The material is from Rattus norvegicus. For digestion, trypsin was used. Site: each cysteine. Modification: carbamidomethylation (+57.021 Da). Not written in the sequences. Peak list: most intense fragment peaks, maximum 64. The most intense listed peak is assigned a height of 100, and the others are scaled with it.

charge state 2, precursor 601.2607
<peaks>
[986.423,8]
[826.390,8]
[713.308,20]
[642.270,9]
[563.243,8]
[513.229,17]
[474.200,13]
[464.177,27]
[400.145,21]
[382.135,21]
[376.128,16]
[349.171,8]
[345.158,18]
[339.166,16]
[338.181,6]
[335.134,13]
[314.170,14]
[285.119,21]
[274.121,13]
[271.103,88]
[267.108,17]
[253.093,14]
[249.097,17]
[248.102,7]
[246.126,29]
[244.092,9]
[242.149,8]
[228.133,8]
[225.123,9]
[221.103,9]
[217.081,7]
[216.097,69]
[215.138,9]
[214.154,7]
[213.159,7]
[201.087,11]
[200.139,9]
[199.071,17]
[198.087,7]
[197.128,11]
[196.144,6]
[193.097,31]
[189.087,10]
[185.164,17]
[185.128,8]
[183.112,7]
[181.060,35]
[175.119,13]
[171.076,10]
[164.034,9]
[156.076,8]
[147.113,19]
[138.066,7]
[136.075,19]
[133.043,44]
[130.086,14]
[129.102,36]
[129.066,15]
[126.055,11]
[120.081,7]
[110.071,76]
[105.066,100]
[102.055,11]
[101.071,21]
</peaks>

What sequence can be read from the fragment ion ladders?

Converting the precursor at m/z 601.2607 (2+) to neutral mass gives 1200.507 Da.

y ions in order from the C-terminus, measured from water plus a proton (19.018):
y2 271.103: +252.085 = a mass that would fit D + H
y3 400.145: +129.042 = E
y4 513.229: +113.084 = L/I
y5 642.270: +129.041 = E
y6 713.308: +71.038 = A
y7 826.390: +113.082 = L/I
y8 986.423: +160.033 = C(+57.02)
MH+ exceeds the last y ion by 215.09, corresponding to a mass that would fit N + T, or Q + S

The b-ion series, read from the N-terminus, with a start of 1.007 (one proton):
b2 216.097: +215.090 = a mass that would fit N + T, or Q + S
b3 376.128: +160.031 = C(+57.02)

These singly charged ions give only part of the sequence: <215.090>CLAELE<252.085>. Any L could be I.

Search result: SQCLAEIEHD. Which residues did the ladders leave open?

215.090 = SQ (calculated 215.091)
252.085 = HD (calculated 252.086)
Calculated mass 1200.508 Da; observed 1200.507 Da.

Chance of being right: 0.99
Explained peaks:
271.103: y2+
400.145: y3+
513.229: y4+
642.270: y5+
713.308: y6+
826.390: y7+
986.423: y8+
216.097: b2+
376.128: b3+
253.093: y2-H2O+
382.135: y3-H2O+
198.087: b2-H2O+
199.071: b2-NH3+
314.170: internal-LAE
345.158: internal-CLA
474.200: internal-CLAE
101.071: imm(Q)
102.055: imm(E)
110.071: imm(H)
133.043: imm(C(cam))